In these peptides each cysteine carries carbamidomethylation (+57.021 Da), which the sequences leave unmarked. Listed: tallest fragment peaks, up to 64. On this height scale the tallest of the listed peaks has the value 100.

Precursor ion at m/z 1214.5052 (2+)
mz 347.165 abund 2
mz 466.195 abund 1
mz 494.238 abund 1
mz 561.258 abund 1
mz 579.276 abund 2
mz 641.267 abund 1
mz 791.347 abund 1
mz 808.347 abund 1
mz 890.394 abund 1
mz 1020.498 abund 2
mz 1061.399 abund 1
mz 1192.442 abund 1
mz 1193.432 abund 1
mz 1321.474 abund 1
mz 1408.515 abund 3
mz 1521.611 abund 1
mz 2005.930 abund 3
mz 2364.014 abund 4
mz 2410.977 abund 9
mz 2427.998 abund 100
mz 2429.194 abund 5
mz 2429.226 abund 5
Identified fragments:
347.165,y3
466.195,b4
494.238,y4
561.258,b5-H2O
579.276,b5
641.267,y5
808.347,b7
890.394,b8-NH3
1020.498,b9
1061.399,y9
1192.442,y10
1321.474,y11
1408.515,y12
1521.611,y13
2427.998,parent
Peptide candidates:
* TSYNLNDVLSEMGM[Oxidation]TDM[Oxidation]FGDR (85%)
Molecular formula: C99H154N26O39S3 | Mass error: -2.9 ppm | Precursor neutral mass: 2426.996 Da | Order not fixed by the main ion series: T1-N4, N6-D7, G13-D16, G19-R21

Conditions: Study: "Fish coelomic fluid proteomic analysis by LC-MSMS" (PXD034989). Proteolysis was carried out with trypsin. MS used: timsTOF Pro.